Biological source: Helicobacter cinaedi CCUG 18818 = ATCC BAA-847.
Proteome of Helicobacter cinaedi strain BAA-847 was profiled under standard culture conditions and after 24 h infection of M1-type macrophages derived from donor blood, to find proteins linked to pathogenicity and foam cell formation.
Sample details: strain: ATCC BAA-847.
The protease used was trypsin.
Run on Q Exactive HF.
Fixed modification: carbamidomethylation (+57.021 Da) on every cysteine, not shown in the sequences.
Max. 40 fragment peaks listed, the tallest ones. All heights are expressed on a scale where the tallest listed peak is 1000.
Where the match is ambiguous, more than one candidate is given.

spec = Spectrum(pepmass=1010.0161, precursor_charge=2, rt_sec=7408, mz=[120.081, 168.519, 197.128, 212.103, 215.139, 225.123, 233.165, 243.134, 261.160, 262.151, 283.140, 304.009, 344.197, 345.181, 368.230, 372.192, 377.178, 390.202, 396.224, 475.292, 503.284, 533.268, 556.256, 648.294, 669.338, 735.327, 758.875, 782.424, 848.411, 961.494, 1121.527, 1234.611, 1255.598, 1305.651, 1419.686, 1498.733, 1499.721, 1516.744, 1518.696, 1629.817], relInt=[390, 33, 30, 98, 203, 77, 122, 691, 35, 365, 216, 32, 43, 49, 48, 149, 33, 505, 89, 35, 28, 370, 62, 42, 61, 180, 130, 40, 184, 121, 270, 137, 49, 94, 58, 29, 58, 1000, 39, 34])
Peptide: ELFIPNALCIISDGVDSR
Estimated probability: 99%
Chemical formula: C88H143N23O29S
Monoisotopic mass: 2018.0143 Da
Bonds covered: 14 of 17
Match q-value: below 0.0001
Residues the ladder does not order: E1-L2, G14-V15, S17-R18
Identified fragments: 1516.744 y(14) | 243.134 b(2) | 390.202 b(3) | 120.081 Imm-F | 533.268 y(5) | 262.151 y(2) | 1121.527 y(10) | 283.140 internal PNA | 215.139 a(2) | 848.411 y(8) | 735.327 y(7) | 372.192 b(3)-H2O | 1234.611 y(11) | 758.875 y(14)^2 | 233.165 internal LF-CO | 961.494 y(9) | 212.103 internal PN | 1305.651 y(12) | 396.224 internal IPNA | 225.123 b(2)-H2O | 556.256 internal PNALC | 669.338 internal PNALCI | 1419.686 y(13) | 1499.721 y(14)-NH3 | 648.294 y(6) | 475.292 a(4) | 261.160 internal LF | 1629.817 y(15) | 377.178 y(3) | 1498.733 y(14)-H2O | 503.284 b(4)